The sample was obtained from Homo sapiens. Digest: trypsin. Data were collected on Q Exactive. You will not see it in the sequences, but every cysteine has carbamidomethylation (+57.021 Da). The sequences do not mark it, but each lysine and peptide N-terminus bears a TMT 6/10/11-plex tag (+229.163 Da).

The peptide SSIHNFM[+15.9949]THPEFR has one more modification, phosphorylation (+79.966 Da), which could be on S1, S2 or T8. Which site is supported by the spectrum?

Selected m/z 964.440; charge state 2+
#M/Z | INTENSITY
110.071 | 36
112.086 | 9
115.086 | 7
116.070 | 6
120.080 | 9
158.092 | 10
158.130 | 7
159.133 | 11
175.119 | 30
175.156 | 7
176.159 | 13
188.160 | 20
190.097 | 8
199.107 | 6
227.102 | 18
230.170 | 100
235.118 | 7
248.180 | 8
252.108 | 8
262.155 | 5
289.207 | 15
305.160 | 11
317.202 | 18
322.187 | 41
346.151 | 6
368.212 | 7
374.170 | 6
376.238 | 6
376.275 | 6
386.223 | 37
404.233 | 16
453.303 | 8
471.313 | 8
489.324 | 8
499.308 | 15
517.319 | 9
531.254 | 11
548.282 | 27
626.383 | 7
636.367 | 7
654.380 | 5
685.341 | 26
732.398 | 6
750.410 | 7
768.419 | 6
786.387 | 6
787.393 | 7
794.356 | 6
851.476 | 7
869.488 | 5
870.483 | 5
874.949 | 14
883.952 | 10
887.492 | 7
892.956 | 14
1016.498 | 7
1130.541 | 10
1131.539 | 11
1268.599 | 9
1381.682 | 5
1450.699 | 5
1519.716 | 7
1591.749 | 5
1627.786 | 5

A modification at T8 accounts for b2 at 404.233, b3 at 517.319 and b5 at 768.419, whereas one at S2 does not. There is a fit between b1 at 317.202, b2 at 404.233 and b3 at 517.319 and T8, and none between b1 at 317.202, b2 at 404.233 and b3 at 517.319 and S1. The answer is T8, corresponding to SSIHNFM[+15.9949]T[+79.9663]HPEFR.

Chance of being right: 0.95
Peak assignments: H immonium 110.071; R-NH3 immonium 112.086; F immonium 120.080; y1-NH3 158.092; y1 175.119; int. PE-CO 199.107; int. PE 227.102; cleaved tag 230.170; int. HP 235.118; int. HN 252.108; a1 289.207; y2-NH3 305.160; b1 317.202; y2 322.187; int. PEF 374.170; a2 376.238; b2-H2O 386.223; b2 404.233; a3 489.324; b3-H2O 499.308; b3 517.319; y4-NH3 531.254; y4 548.282; a4 626.383; b4-H2O 636.367; b4 654.380; y5 685.341; b5-H2O 750.410; b5 768.419